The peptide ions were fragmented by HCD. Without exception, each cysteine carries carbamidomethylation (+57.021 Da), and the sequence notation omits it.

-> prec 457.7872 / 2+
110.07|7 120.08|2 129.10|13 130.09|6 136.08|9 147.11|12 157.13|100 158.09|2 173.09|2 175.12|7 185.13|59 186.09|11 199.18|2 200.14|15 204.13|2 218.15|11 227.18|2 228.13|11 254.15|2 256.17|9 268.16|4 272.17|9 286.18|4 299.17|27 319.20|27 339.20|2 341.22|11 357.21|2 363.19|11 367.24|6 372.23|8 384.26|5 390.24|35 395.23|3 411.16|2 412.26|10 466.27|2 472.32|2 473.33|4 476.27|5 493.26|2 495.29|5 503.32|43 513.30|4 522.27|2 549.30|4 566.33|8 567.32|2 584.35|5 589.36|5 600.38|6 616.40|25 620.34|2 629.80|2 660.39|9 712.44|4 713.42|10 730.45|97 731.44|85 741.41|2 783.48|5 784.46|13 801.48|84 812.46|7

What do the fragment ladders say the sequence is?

Neutral mass 913.560 Da (precursor m/z 457.7872, 2+).

The y ions, taken from the C-terminus, build up from water plus a proton (19.018):
y1 147.11: +128.09 = K
y2 218.15: +71.04 = A
y3 319.20: +101.05 = T
y4 390.24: +71.04 = A
y5 503.32: +113.08 = L/I
y6 616.40: +113.08 = L/I
y7 730.45: +114.05 = N
y8 801.48: +71.03 = A
Subtract the last y ion from the whole peptide (MH+): 113.09 = L/I

Series: b; read from: N-terminus; start: a proton (1.007):
b2 185.13: +184.12 = a gap that could be A + L/I
b3 299.17: +114.04 = N
b4 412.26: +113.09 = L/I

The peptide assignment is IANLLATAK, for which the calculated mass is 913.560 Da. The ladders do not distinguish L from I.

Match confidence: 0.99
Fragment ions: a2 = 157.13; y7 = 730.45; y8 = 801.48; b2 = 185.13; y5 = 503.32; y4 = 390.24; b3 = 299.17; y3 = 319.20; y6 = 616.40; y2-H2O = 200.14; y1-H2O = 129.10; y8-NH3 = 784.46; y1 = 147.11; int. NL = 228.13; int. NLL = 341.22; int. AN = 186.09; y2 = 218.15; b4 = 412.26; y7-NH3 = 713.42; y4-H2O = 372.23; y1-NH3 = 130.09; a4 = 384.26; y8-H2O = 783.48; y7-H2O = 712.44; int. LAT-H2O = 268.16; int. LAT = 286.18; b4-NH3 = 395.23; int. LL = 227.18; int. AT = 173.09; int. AN-CO = 158.09; int. LL-CO = 199.18; y7-NH3++ = 357.21